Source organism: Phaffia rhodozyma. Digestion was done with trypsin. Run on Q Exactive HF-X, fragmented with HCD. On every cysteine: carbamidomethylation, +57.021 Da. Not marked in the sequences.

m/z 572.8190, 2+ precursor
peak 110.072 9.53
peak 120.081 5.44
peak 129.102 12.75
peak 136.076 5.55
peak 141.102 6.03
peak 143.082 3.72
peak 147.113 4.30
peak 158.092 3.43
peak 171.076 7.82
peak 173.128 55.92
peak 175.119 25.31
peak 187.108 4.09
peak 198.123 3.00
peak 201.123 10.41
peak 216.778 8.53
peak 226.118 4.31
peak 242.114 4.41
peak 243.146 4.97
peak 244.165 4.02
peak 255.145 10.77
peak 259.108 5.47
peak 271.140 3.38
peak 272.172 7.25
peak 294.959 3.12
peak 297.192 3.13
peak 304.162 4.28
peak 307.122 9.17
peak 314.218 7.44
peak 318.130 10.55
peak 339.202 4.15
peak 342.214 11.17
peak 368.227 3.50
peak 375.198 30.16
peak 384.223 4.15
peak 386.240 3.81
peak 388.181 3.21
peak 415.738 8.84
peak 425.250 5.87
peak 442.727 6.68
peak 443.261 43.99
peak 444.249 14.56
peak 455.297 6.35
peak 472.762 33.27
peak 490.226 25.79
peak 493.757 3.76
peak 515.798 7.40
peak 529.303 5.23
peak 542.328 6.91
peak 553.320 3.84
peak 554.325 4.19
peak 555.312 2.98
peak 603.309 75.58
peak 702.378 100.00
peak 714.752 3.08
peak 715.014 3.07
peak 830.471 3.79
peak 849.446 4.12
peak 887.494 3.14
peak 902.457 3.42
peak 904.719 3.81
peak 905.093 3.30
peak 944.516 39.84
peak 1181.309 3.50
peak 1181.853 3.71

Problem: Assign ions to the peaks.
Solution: 175.12 y1 +R; 304.16 y2 +E; 375.20 y3 +A; 490.23 y4 +D; 603.31 y5 +L; 702.38 y6 +V; 944.52 y7 +K[GG]; 472.76 y7++; 529.30 y8++ +L; 201.12 b2 +SL; 443.26 b3 +K[GG]; 542.33 b4 +V; 158.09 y1-NH3; 425.25 b3-H2O; 173.13 a2; 314.22 internal-K[GG]V-CO; 342.21 internal-K[GG]V; 455.30 internal-LK[GG]V

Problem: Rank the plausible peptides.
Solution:
- SLK[GG]VLDAER (very strong)

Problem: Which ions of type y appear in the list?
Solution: y1, y2, y3, y4, y5, y6, y7 and y8.

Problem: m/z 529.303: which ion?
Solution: At m/z 529.303: y8++, corresponding to the last 8 residues (LKVLDAER), charge 2+.

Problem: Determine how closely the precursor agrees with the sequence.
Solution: The mass error is -1.2 ppm, as the calculated m/z is 572.8197.